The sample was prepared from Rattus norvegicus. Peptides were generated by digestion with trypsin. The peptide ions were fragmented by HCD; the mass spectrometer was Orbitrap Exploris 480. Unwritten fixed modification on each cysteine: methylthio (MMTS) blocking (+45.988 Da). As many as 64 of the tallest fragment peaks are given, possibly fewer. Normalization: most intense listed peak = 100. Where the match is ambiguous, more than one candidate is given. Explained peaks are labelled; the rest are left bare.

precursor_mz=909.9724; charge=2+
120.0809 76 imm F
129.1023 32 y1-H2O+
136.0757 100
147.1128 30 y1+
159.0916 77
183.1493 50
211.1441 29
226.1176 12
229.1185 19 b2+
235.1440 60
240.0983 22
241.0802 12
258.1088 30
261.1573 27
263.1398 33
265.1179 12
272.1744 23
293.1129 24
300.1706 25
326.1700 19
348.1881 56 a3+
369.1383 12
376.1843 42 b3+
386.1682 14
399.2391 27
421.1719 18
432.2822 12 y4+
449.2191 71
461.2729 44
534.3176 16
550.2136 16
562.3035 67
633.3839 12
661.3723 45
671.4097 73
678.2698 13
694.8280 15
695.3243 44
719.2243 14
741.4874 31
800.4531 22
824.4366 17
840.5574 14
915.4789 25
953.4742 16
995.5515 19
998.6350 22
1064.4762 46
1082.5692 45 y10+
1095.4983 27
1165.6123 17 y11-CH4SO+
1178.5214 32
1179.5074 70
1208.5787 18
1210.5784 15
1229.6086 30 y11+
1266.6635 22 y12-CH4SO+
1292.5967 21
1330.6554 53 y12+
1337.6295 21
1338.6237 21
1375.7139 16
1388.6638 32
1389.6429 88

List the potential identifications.
LDFLTM(ox)SSTDLFTALK
Confidence: 90%

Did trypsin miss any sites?
None.